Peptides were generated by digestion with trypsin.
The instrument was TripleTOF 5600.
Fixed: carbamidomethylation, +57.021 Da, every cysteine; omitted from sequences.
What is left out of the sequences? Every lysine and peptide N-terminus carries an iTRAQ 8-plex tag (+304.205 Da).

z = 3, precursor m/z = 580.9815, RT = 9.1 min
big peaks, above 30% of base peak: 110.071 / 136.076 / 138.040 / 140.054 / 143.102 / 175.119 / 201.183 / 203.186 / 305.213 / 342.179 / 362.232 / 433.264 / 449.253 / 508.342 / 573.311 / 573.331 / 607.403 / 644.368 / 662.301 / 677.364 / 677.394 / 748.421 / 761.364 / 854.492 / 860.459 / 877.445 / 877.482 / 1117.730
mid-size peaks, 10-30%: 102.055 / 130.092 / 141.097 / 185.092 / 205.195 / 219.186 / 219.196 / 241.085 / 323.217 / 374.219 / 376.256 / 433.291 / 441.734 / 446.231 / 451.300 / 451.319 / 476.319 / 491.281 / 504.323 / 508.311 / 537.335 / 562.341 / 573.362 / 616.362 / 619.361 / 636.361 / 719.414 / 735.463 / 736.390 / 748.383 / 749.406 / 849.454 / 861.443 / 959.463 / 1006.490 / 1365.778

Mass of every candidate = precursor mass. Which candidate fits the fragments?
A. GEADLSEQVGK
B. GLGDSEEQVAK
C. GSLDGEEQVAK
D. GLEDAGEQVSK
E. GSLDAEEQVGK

Chosen: E (GSLDAEEQVGK). Matched b and y ions per candidate: 8 for A, 2 for B, 4 for C, 2 for D and 10 for E.

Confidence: 99%
Identified fragments:
| m/z | ion |
|---|---|
| 508.342 | y2 |
| 677.364 | b4 |
| 877.445 | b6 |
| 748.421 | b5 |
| 607.403 | y3 |
| 362.232 | b1 |
| 102.055 | imm E |
| 451.319 | y1 |
| 1006.490 | b7 |
| 562.341 | b3 |
| 735.463 | y4 |
| 849.454 | a6 |